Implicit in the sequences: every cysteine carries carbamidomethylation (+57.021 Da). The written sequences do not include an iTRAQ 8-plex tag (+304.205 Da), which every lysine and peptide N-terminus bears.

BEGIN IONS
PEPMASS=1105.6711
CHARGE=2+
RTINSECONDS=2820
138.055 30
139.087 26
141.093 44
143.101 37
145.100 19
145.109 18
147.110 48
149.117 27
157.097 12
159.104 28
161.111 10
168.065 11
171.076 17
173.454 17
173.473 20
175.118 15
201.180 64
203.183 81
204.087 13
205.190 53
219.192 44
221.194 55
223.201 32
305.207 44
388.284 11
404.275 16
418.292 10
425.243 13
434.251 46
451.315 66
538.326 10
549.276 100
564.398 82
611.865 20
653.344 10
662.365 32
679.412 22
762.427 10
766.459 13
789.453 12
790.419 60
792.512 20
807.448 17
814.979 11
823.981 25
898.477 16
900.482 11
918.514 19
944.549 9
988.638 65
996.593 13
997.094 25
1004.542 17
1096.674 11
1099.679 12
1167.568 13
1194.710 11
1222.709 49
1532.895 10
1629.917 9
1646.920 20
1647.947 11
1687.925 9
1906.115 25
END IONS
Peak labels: 434.25 b1; 451.32 y1; 549.28 b2; 564.40 y2; 611.87 b5²⁺; 662.37 b3; 679.41 y3; 762.43 a4; 766.46 b8²⁺; 790.42 b4; 792.51 y4; 814.98 b9-H2O²⁺; 823.98 b9²⁺; 988.64 y6; 1096.67 precursor-H2O²⁺; 1222.71 b5; 1629.92 b9-NH3; 1646.92 b9
Best candidate: EDLQKPVLDLK
Est. probability: 99%
Calculated mass: 2209.3450 Da | Mass error: -7.8 ppm | Intensity explained: 38% | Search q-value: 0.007 | Measured neutral mass: 2209.328 Da | Residues whose order the peaks leave open: P6-V7

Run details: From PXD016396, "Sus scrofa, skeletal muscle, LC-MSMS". The sample material stems from Sus scrofa domesticus. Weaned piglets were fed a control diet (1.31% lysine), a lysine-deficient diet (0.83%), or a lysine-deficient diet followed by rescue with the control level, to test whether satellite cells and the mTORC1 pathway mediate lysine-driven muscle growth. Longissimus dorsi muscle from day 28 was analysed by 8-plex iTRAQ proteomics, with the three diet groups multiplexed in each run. Sample conditions: run type: fraction series; strain: Duroc x Landrace x Large White crossbred; material: longissimus dorsi skeletal muscle; multiplexed diets: control (1.31% lysine), lysine deficiency (0.83% lysine), lysine rescue, pooled reference; fraction: 12. Protein digestion was performed with trypsin. The fragmentation method was HCD, and the measurements were made on Orbitrap Fusion.